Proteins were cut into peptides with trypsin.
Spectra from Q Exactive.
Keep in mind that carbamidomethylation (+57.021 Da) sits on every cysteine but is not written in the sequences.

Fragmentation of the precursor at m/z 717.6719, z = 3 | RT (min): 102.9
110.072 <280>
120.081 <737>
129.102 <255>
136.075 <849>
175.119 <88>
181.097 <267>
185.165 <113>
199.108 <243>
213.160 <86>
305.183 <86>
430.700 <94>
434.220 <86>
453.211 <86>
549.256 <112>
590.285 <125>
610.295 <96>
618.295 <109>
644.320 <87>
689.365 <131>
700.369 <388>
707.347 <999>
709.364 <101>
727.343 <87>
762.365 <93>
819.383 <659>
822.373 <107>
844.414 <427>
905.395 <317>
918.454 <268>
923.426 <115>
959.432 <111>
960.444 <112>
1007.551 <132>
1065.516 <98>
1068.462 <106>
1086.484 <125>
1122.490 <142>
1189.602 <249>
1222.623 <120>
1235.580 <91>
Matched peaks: {"110.072": "H immonium", "120.081": "F immonium", "129.102": "a2", "136.075": "Y immonium", "305.183": "y3", "434.220": "y4", "453.211": "b9-H2O^2+", "549.256": "y5", "762.365": "y7", "819.383": "y8", "822.373": "b8", "905.395": "b9-H2O", "918.454": "y9", "923.426": "b9", "959.432": "b18^2+", "1065.516": "y10", "1068.462": "b10-H2O", "1086.484": "b10"}
Proposed peptide: GVHGDLNETYFVGNVDEASK (secure)
Molecular formula: C93H139N25O34 | Precursor mass error: +1.0 ppm | Share of listed intensity explained: 51% | Precursor neutral mass: 2149.994 Da | Order not shown by the fragments: G1-E8, N14-V15, S19-K20